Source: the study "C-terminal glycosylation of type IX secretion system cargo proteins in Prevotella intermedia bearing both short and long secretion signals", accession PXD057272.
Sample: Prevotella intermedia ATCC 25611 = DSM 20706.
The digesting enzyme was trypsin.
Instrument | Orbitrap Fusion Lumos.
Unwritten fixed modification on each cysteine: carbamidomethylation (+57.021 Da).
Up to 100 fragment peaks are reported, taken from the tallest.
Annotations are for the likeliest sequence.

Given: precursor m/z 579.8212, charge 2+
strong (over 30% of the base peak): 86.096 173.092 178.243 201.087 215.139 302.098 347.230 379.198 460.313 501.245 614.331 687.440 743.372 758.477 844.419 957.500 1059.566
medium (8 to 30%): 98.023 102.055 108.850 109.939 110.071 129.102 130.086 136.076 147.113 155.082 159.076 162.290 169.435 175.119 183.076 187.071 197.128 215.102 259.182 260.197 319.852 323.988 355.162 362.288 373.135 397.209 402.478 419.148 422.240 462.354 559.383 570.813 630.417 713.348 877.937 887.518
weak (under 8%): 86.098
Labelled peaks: 147.11 -> y1 +K, 260.20 -> y2 +L, 347.23 -> y3 +S, 460.31 -> y4 +L, 559.38 -> y5 +V, 630.42 -> y6 +A, 687.44 -> y7 +G, 758.48 -> y8 +A, 887.52 -> y9 +E, 1059.57 -> y11 +DG, 215.10 -> b2 +VD, 129.10 -> y1-H2O, 130.09 -> y1-NH3, 570.81 -> prec-H2O^2, 302.10 -> int(DGE), 373.14 -> int(DGEA), 86.10 -> imm L/I, 102.06 -> imm E
Call: VDGEAGAVLSLK, very high
Elemental formula: C50H87N13O18
Theoretical neutral mass: 1157.6292 Da
Explained intensity: 40%
Bond coverage: 11 of 11
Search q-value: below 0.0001
Observed mass: 1157.628 Da
Stretches of unproven order: none
Probably co-isolated: EALTELYYR, 2+, precursor 579.30. Ions: 175.12 -> y1, 201.09 -> b2, 501.25 -> y3, 614.33 -> y4, 743.37 -> y5, 844.42 -> y6, 957.50 -> y7